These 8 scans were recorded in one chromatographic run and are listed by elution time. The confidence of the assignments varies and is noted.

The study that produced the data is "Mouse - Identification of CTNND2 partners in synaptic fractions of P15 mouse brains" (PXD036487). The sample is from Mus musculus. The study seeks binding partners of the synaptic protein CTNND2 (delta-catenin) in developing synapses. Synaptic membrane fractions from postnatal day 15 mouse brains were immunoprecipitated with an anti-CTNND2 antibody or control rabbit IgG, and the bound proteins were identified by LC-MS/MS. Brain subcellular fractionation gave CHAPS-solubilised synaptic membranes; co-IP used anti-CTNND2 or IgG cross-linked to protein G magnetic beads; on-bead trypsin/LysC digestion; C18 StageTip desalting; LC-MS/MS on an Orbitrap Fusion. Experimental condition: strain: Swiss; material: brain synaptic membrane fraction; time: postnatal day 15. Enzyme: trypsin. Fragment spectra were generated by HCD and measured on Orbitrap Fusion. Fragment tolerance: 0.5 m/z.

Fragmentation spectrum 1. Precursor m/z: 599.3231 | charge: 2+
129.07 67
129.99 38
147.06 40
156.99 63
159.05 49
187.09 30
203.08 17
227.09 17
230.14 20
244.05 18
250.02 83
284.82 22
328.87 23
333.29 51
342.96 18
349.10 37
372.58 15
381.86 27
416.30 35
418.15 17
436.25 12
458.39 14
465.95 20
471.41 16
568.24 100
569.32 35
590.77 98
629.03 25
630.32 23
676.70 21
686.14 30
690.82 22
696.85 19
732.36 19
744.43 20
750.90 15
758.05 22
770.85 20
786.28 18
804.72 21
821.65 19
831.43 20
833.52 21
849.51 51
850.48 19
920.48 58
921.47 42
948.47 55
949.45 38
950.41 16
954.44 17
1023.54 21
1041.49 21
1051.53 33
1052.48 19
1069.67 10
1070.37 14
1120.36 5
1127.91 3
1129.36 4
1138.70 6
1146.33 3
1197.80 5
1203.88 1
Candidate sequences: {"RSPLGGPPSVCK": "99%"}
PTMs: none
Calculated mass: 1196.6336 Da
Matched intensity: 49%
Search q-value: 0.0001
Source protein: 3',5'-cyclic-AMP phosphodiesterase 4A (Pde4a, O89084)
Order not shown by the fragments: P3-G6
Fragment assignments:
129.07 67 a1
129.99 38 ?
147.06 40 y1
156.99 63 ?
159.05 49 ?
187.09 30 ?
203.08 17 ?
227.09 17 b2-NH3
230.14 20 ?
244.05 18 b2
250.02 83 y2
284.82 22 b6²⁺
328.87 23 ?
333.29 51 b7²⁺
342.96 18 ?
349.10 37 y3
372.58 15 ?
381.86 27 b8²⁺
416.30 35 ?
418.15 17 y4-H2O
436.25 12 b4-H2O or y4
458.39 14 ?
465.95 20 ?
471.41 16 ?
568.24 100 b6
569.32 35 b6 13C
590.77 98 ?
629.03 25 ?
630.32 23 y6
676.70 21 ?
686.14 30 ?
690.82 22 ?
696.85 19 ?
732.36 19 ?
744.43 20 y8 or b8-H2O
750.90 15 ?
758.05 22 ?
770.85 20 ?
786.28 18 ?
804.72 21 ?
821.65 19 ?
831.43 20 b9-H2O
833.52 21 ?
849.51 51 b9
850.48 19 b9 13C
920.48 58 ?
921.47 42 ?
948.47 55 b10
949.45 38 b10 13C
950.41 16 ?
954.44 17 y10
1023.54 21 a11 or y11-H2O
1041.49 21 y11
1051.53 33 b11
1052.48 19 b11 13C
1069.67 10 ?
1070.37 14 ?
1120.36 5 ?
1127.91 3 ?
1129.36 4 ?
1138.70 6 ?
1146.33 3 ?
1197.80 5 ?
1203.88 1 ?

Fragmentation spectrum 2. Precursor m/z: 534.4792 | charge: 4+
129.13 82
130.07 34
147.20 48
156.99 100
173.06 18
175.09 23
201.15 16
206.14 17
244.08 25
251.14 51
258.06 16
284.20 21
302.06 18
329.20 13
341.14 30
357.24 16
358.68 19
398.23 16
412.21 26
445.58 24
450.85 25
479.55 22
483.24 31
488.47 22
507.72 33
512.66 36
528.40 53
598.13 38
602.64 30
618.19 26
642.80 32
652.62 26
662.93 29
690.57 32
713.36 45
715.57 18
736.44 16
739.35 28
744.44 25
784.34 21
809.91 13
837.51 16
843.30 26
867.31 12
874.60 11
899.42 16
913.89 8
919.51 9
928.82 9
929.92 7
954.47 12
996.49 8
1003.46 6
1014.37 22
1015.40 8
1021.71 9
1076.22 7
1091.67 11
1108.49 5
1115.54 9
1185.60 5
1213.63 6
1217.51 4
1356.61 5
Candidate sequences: {"MFDKGPDQTTDDADDAAGHK": "99%"}
PTMs: none
Calculated mass: 2133.8909 Da
Matched intensity: 36%
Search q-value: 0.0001
Source protein: Regulatory-associated protein of mTOR (Rptor, Q8K4Q0)
Order not shown by the fragments: M1-F2, D3-Q8
Fragment assignments:
129.13 82 y1-H2O
130.07 34 ?
147.20 48 y1
156.99 100 ?
173.06 18 ?
175.09 23 ?
201.15 16 ?
206.14 17 ?
244.08 25 ?
251.14 51 a2
258.06 16 ?
284.20 21 y2
302.06 18 ?
329.20 13 ?
341.14 30 y3
357.24 16 y7²⁺
358.68 19 ?
398.23 16 ?
412.21 26 y4
445.58 24 ?
450.85 25 ?
479.55 22 ?
483.24 31 y5
488.47 22 ?
507.72 33 y10²⁺
512.66 36 ?
528.40 53 ?
598.13 38 y6
602.64 30 ?
618.19 26 ?
642.80 32 ?
652.62 26 ?
662.93 29 ?
690.57 32 ?
713.36 45 y7
715.57 18 ?
736.44 16 ?
739.35 28 ?
744.44 25 ?
784.34 21 y8
809.91 13 ?
837.51 16 ?
843.30 26 ?
867.31 12 ?
874.60 11 ?
899.42 16 y9
913.89 8 ?
919.51 9 b8
928.82 9 y18²⁺
929.92 7 ?
954.47 12 ?
996.49 8 ?
1003.46 6 b9-NH3
1014.37 22 y10
1015.40 8 y10 13C
1021.71 9 ?
1076.22 7 ?
1091.67 11 ?
1108.49 5 ?
1115.54 9 y11
1185.60 5 ?
1213.63 6 ?
1217.51 4 ?
1356.61 5 ?

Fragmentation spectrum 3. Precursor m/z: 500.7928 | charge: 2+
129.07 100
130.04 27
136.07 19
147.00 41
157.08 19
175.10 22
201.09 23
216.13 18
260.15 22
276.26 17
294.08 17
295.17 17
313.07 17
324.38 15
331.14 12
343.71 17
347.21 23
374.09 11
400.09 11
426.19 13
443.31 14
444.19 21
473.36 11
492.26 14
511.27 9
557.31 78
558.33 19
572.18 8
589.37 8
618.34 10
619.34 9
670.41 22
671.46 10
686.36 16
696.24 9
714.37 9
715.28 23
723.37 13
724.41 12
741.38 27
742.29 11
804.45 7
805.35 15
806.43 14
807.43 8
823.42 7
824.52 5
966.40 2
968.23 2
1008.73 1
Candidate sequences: {"QKENGLALK": "75%", "NTNQIVAIK": "10%"}
Fragment assignments for the first candidate:
129.07 100 y1-H2O
130.04 27 ?
136.07 19 ?
147.00 41 y1
157.08 19 ?
175.10 22 ?
201.09 23 ?
216.13 18 ?
260.15 22 y2
276.26 17 ?
294.08 17 ?
295.17 17 ?
313.07 17 ?
324.38 15 ?
331.14 12 y3
343.71 17 ?
347.21 23 ?
374.09 11 ?
400.09 11 ?
426.19 13 ?
443.31 14 ?
444.19 21 y4
473.36 11 ?
492.26 14 ?
511.27 9 ?
557.31 78 b5
558.33 19 b5 13C
572.18 8 ?
589.37 8 ?
618.34 10 ?
619.34 9 ?
670.41 22 b6
671.46 10 b6 13C
686.36 16 ?
696.24 9 ?
714.37 9 ?
715.28 23 ?
723.37 13 b7-H2O
724.41 12 ?
741.38 27 b7
742.29 11 b7 13C
804.45 7 ?
805.35 15 ?
806.43 14 ?
807.43 8 ?
823.42 7 ?
824.52 5 ?
966.40 2 ?
968.23 2 ?
1008.73 1 ?

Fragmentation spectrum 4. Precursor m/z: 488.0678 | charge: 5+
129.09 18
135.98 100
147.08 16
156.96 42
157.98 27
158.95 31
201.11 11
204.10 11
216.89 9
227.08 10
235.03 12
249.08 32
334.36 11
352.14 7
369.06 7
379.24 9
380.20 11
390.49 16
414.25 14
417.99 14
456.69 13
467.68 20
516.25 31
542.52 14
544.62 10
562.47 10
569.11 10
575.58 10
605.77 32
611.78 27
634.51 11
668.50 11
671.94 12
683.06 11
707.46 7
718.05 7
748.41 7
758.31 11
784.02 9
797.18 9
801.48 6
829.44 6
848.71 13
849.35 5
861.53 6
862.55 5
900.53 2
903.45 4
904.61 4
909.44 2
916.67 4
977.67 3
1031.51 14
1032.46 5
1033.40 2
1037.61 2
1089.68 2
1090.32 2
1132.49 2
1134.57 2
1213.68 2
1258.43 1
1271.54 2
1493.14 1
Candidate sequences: {"YIITLHELLAHTPHEHVERK": "99%"}
PTMs: none
Calculated mass: 2435.3074 Da
Matched intensity: 49%
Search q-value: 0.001
Source protein: Ras-specific guanine nucleotide-releasing factor 2 (Rasgrf2, P70392)
Order not shown by the fragments: Y1-L5, L8-H11, H14-E15, H16-V17, E18-R19
Fragment assignments:
129.09 18 y1-H2O
135.98 100 imm(Y)
147.08 16 y1
156.96 42 ?
157.98 27 ?
158.95 31 ?
201.11 11 ?
204.10 11 ?
216.89 9 y3²⁺
227.08 10 ?
235.03 12 ?
249.08 32 a2
334.36 11 ?
352.14 7 ?
369.06 7 ?
379.24 9 ?
380.20 11 ?
390.49 16 b3 or y6-H2O²⁺
414.25 14 y3-H2O
417.99 14 ?
456.69 13 ?
467.68 20 y7²⁺
516.25 31 y8²⁺
542.52 14 ?
544.62 10 ?
562.47 10 ?
569.11 10 ?
575.58 10 b10-H2O²⁺
605.77 32 y15-H2O³⁺
611.78 27 y15³⁺
634.51 11 ?
668.50 11 y5
671.94 12 ?
683.06 11 ?
707.46 7 ?
718.05 7 ?
748.41 7 ?
758.31 11 ?
784.02 9 y13²⁺
797.18 9 ?
801.48 6 ?
829.44 6 ?
848.71 13 y14²⁺
849.35 5 ?
861.53 6 ?
862.55 5 ?
900.53 2 ?
903.45 4 ?
904.61 4 ?
909.44 2 ?
916.67 4 ?
977.67 3 ?
1031.51 14 y8
1032.46 5 y8 13C
1033.40 2 ?
1037.61 2 ?
1089.68 2 ?
1090.32 2 ?
1132.49 2 y9
1134.57 2 ?
1213.68 2 ?
1258.43 1 ?
1271.54 2 ?
1493.14 1 ?

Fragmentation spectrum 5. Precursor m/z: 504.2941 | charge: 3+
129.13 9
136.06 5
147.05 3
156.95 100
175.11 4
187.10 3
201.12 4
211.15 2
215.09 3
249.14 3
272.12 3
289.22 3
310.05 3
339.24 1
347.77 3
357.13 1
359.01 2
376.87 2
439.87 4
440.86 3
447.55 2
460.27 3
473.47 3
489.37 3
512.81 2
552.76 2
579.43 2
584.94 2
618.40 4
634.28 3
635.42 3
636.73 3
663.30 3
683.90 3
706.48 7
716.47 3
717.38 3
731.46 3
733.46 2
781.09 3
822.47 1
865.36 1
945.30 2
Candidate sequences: {"VSGLRGPLLESLGGR": "99%"}
PTMs: none
Calculated mass: 1509.8627 Da
Matched intensity: 17%
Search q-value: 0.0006
Source protein: Striated muscle-specific serine/threonine-protein kinase (Speg, Q62407)
Order not shown by the fragments: G3-L8, S11-L12
Fragment assignments:
129.13 9 y4-NH3³⁺ or y4-H2O³⁺
136.06 5 ?
147.05 3 ?
156.95 100 ?
175.11 4 y1
187.10 3 b2
201.12 4 ?
211.15 2 ?
215.09 3 ?
249.14 3 ?
272.12 3 ?
289.22 3 y3
310.05 3 ?
339.24 1 ?
347.77 3 ?
357.13 1 ?
359.01 2 ?
376.87 2 ?
439.87 4 ?
440.86 3 ?
447.55 2 b9²⁺
460.27 3 ?
473.47 3 ?
489.37 3 y5
512.81 2 ?
552.76 2 ?
579.43 2 ?
584.94 2 ?
618.40 4 y6
634.28 3 ?
635.42 3 ?
636.73 3 ?
663.30 3 ?
683.90 3 ?
706.48 7 y14²⁺
716.47 3 ?
717.38 3 ?
731.46 3 y7
733.46 2 ?
781.09 3 ?
822.47 1 ?
865.36 1 ?
945.30 2 ?

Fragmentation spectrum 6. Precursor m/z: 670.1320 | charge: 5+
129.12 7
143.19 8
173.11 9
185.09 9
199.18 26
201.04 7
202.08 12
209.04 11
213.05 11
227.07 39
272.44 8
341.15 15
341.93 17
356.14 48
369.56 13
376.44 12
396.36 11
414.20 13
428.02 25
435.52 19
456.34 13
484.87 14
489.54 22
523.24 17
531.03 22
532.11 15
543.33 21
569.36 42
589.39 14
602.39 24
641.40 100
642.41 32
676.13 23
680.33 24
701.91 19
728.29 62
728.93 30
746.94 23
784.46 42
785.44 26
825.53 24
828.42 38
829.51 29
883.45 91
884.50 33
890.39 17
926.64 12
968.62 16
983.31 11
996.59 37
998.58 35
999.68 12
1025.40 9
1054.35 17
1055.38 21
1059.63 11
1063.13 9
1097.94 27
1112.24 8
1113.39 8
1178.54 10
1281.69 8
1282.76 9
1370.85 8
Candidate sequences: {"TRPTILGSGLPEEPDQSLSSPEEVFHSGHSR": "99%"}
PTMs: none
Calculated mass: 3345.6226 Da
Matched intensity: 46%
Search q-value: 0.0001
Source protein: Early estrogen-induced gene 1 protein (Eeig1, Q78T81)
Order not shown by the fragments: T1-I5, G7-G9, P11-E12, P14-Q16, P21-E22, V24-F25, S27-R31
Fragment assignments:
129.12 7 ?
143.19 8 ?
173.11 9 ?
185.09 9 ?
199.18 26 ?
201.04 7 ?
202.08 12 ?
209.04 11 ?
213.05 11 ?
227.07 39 ?
272.44 8 ?
341.15 15 ?
341.93 17 b6²⁺
356.14 48 ?
369.56 13 ?
376.44 12 ?
396.36 11 ?
414.20 13 y7²⁺ or b8²⁺
428.02 25 ?
435.52 19 ?
456.34 13 b4 or y4
484.87 14 ?
489.54 22 ?
523.24 17 ?
531.03 22 ?
532.11 15 ?
543.33 21 y5
569.36 42 b5
589.39 14 ?
602.39 24 ?
641.40 100 y11²⁺
642.41 32 ?
676.13 23 ?
680.33 24 y6
701.91 19 ?
728.29 62 y13²⁺
728.93 30 ?
746.94 23 ?
784.46 42 y21³⁺
785.44 26 ?
825.53 24 ?
828.42 38 y15²⁺
829.51 29 ?
883.45 91 b9
884.50 33 b9 13C
890.39 17 b17²⁺
926.64 12 y8
968.62 16 a10
983.31 11 ?
996.59 37 b10
998.58 35 y18²⁺
999.68 12 ?
1025.40 9 ?
1054.35 17 ?
1055.38 21 y9
1059.63 11 ?
1063.13 9 y19²⁺
1097.94 27 ?
1112.24 8 ?
1113.39 8 ?
1178.54 10 ?
1281.69 8 y11
1282.76 9 ?
1370.85 8 ?

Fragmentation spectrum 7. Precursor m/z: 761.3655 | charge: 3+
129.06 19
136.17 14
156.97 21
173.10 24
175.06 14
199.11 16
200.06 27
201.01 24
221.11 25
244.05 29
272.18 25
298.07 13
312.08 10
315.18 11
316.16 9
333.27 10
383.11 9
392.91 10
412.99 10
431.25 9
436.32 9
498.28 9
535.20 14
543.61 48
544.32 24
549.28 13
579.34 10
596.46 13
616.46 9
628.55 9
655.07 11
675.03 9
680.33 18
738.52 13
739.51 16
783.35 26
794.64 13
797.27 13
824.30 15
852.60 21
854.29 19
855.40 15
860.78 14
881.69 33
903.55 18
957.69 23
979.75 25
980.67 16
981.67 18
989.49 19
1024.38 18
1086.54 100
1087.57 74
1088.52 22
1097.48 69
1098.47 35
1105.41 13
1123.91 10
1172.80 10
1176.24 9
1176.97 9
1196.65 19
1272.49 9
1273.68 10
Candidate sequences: {"RVYNFCAQDVPSAQQWVDR": "90%"}
PTMs: none
Calculated mass: 2281.0698 Da
Matched intensity: 41%
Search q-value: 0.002
Source protein: Myotubularin-related protein 5 (Sbf1, Q6ZPE2)
Order not shown by the fragments: R1-F5, A7-D9, S12-D18
Fragment assignments:
129.06 19 a1 or b2²⁺
136.17 14 imm(Y)
156.97 21 ?
173.10 24 ?
175.06 14 y1
199.11 16 ?
200.06 27 ?
201.01 24 ?
221.11 25 ?
244.05 29 ?
272.18 25 y2-H2O
298.07 13 ?
312.08 10 ?
315.18 11 ?
316.16 9 ?
333.27 10 ?
383.11 9 ?
392.91 10 ?
412.99 10 ?
431.25 9 ?
436.32 9 ?
498.28 9 ?
535.20 14 ?
543.61 48 y9²⁺
544.32 24 ?
549.28 13 b9²⁺
579.34 10 ?
596.46 13 ?
616.46 9 ?
628.55 9 ?
655.07 11 ?
675.03 9 ?
680.33 18 b5
738.52 13 ?
739.51 16 ?
783.35 26 b6
794.64 13 ?
797.27 13 ?
824.30 15 ?
852.60 21 ?
854.29 19 b15²⁺ or b7
855.40 15 ?
860.78 14 ?
881.69 33 ?
903.55 18 ?
957.69 23 ?
979.75 25 ?
980.67 16 ?
981.67 18 ?
989.49 19 y8
1024.38 18 ?
1086.54 100 y9
1087.57 74 y9 13C
1088.52 22 ?
1097.48 69 b9
1098.47 35 b9 13C
1105.41 13 ?
1123.91 10 ?
1172.80 10 ?
1176.24 9 ?
1176.97 9 ?
1196.65 19 b10
1272.49 9 ?
1273.68 10 ?

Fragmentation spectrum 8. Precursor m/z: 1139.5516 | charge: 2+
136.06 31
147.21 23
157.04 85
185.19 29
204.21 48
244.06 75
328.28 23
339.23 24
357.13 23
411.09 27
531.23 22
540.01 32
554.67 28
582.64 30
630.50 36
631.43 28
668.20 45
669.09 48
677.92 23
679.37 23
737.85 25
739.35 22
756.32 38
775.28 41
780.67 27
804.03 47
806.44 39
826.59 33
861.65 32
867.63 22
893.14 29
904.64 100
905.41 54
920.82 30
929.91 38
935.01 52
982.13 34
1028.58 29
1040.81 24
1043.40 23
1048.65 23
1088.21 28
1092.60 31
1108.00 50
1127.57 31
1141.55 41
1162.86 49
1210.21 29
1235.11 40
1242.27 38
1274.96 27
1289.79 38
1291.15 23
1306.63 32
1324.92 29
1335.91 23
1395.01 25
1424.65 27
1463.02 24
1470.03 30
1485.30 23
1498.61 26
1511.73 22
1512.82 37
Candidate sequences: {"(pyro)-QEAVQEVSFDEEPGPPRGVPK": "90%"}
PTMs: cyclisation to pyroglutamate on the N-terminus
Calculated mass: 2277.0913 Da
Matched intensity: 20%
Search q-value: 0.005
Source protein: Microtubule-associated serine/threonine-protein kinase 3 (Mast3, Q3U214)
Order not shown by the fragments: Q1-V4, Q5-E6, F9-D10, P13-V19
Fragment assignments:
136.06 31 ?
147.21 23 y1
157.04 85 ?
185.19 29 ?
204.21 48 ?
244.06 75 y2
328.28 23 ?
339.23 24 ?
357.13 23 ?
411.09 27 b4
531.23 22 ?
540.01 32 ?
554.67 28 ?
582.64 30 ?
630.50 36 ?
631.43 28 ?
668.20 45 b6
669.09 48 ?
677.92 23 ?
679.37 23 ?
737.85 25 ?
739.35 22 a7
756.32 38 y14²⁺
775.28 41 ?
780.67 27 ?
804.03 47 ?
806.44 39 ?
826.59 33 ?
861.65 32 ?
867.63 22 ?
893.14 29 ?
904.64 100 y9
905.41 54 ?
920.82 30 ?
929.91 38 ?
935.01 52 ?
982.13 34 ?
1028.58 29 ?
1040.81 24 ?
1043.40 23 ?
1048.65 23 ?
1088.21 28 ?
1092.60 31 ?
1108.00 50 ?
1127.57 31 ?
1141.55 41 ?
1162.86 49 y11
1210.21 29 ?
1235.11 40 ?
1242.27 38 ?
1274.96 27 ?
1289.79 38 ?
1291.15 23 ?
1306.63 32 ?
1324.92 29 ?
1335.91 23 ?
1395.01 25 ?
1424.65 27 y13
1463.02 24 ?
1470.03 30 ?
1485.30 23 ?
1498.61 26 ?
1511.73 22 y14
1512.82 37 ?